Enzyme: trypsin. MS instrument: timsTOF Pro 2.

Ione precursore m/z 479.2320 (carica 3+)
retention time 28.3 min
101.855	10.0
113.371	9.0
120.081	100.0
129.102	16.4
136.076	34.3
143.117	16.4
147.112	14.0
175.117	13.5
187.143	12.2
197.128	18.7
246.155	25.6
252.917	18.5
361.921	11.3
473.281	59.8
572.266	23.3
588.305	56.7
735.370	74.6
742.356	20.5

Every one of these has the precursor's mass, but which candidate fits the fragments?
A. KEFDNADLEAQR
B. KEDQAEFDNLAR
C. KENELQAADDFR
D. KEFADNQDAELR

B, sequence KEDQAEFDNLAR. b and y ion matches: 1 for A, 6 for B, 1 for C and 1 for D.

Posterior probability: 99%
Assigned peaks: 120.081: immonium F; 735.370: y6; 473.281: y4; 588.305: y5; 246.155: y2; 572.266: b5; 175.117: y1